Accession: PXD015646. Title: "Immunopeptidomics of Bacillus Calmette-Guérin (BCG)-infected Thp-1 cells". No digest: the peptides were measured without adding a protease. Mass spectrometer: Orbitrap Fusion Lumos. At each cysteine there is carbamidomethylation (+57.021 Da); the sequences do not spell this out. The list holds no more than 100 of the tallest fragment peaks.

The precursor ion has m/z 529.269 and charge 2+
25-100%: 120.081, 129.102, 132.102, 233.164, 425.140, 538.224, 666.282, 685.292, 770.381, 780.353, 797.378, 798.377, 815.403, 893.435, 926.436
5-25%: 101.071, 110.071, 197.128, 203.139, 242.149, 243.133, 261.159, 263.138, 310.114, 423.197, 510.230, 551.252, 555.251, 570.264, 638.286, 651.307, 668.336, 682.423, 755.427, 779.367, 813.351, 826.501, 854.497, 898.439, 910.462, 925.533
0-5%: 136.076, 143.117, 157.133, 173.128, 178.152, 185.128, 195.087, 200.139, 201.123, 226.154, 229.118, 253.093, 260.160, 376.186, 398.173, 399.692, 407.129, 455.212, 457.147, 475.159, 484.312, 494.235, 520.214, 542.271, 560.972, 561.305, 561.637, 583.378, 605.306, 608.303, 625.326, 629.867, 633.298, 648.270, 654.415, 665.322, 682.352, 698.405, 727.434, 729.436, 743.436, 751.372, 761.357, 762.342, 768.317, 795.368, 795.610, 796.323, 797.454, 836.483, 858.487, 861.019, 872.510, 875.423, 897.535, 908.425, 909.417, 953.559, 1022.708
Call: FLDGHDLQL
Certainty: 0.99
Mods: none | Molecular formula: C48H72N12O15 | Calculated mass: 1056.5240 Da | Bonds covered: 8 of 8 | From protein: Myocardin-related transcription factor A (MRTFA, Q969V6) | Protein positions: 917-925 | Neutral mass: 1056.523 Da | Stretches of unproven order: none
Fragment assignments: y1 = 132.10; y2 = 260.16; y5 = 625.33; y6 = 682.35; y7 = 797.38; y8 = 910.46; b2 = 261.16; b3 = 376.19; b5 = 570.26; b6 = 685.29; b7 = 798.38; b7²⁺ = 399.69; b8 = 926.44; y2-H2O = 242.15; y2-NH3 = 243.13; y5-NH3 = 608.30; y6-NH3 = 665.32; y7-H2O = 779.37; y8-NH3 = 893.44; b8-H2O = 908.43; b8-NH3 = 909.42; b8-NH3²⁺ = 455.21; a2 = 233.16; a5 = 542.27; a7 = 770.38; a8 = 898.44; int GH = 195.09; int LD-CO = 201.12; int LD = 229.12; int HD = 253.09; int DGH = 310.11; int LDGH = 423.20; int DGHD = 425.14; int HDLQ = 494.24; Imm-Q = 101.07; Imm-H = 110.07; Imm-F = 120.08